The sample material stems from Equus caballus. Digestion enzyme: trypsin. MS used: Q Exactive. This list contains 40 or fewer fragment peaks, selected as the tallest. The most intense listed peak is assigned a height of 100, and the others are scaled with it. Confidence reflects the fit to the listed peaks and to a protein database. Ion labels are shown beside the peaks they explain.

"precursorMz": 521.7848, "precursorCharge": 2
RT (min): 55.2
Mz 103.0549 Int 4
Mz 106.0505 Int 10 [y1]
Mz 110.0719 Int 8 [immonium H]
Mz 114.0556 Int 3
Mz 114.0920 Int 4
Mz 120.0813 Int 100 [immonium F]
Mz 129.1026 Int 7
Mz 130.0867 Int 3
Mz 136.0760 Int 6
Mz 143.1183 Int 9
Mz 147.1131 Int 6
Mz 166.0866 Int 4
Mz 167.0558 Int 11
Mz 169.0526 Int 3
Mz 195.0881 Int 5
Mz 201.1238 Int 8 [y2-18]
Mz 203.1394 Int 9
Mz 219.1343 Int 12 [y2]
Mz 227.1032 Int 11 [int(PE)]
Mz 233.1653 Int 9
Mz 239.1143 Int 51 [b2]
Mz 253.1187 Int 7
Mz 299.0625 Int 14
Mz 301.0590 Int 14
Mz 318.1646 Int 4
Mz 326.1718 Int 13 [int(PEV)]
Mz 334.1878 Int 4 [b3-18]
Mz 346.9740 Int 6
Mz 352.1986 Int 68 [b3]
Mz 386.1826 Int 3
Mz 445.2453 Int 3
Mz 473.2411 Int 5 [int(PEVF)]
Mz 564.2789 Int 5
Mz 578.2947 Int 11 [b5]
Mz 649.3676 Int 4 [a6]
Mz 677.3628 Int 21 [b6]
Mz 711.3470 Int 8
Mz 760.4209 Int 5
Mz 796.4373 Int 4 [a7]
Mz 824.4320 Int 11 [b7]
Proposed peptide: THIPEVFLS (99%)
PTMs: none; Chemical formula: C49H75N11O14; Theoretical neutral mass: 1041.5495 Da; Backbone bonds with an ion: 6 of 8; Species: Equus caballus; Observed mass: 1041.555 Da; Order not fixed by the main ion series: T1-H2, P4-E5